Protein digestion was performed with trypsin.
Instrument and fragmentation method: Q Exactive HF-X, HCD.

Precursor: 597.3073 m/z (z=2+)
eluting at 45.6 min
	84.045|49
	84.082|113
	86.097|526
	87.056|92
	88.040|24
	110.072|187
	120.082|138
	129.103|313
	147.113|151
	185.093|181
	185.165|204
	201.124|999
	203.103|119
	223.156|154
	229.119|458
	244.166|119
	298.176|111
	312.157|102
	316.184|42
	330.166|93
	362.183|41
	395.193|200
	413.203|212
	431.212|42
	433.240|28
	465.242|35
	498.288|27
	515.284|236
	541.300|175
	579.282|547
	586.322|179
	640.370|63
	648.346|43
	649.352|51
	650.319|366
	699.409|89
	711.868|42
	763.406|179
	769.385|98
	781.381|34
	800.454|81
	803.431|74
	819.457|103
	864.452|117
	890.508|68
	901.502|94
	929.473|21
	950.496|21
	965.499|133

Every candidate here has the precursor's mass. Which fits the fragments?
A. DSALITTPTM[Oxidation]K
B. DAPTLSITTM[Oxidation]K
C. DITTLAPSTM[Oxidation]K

Choice C (DITTLAPSTM[Oxidation]K).

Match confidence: 99%
Annotated peaks: 201.124 (a2), 579.282 (y5), 86.097 (L/I immonium), 229.119 (b2), 650.319 (y6), 129.103 (y1-H2O), 515.284 (y5-CH4SO), 413.203 (b4-H2O), 395.193 (y3), 185.093 (int PS), 586.322 (y6-CH4SO), 763.406 (y7), 147.113 (y1), 965.499 (y9), 203.103 (int TT), 864.452 (y8), 84.082 (K-NH3 immonium), 312.157 (b3-H2O), 901.502 (y9-CH4SO), 330.166 (b3), 699.409 (y7-CH4SO), 800.454 (y8-CH4SO), 431.212 (b4), 88.040 (a1)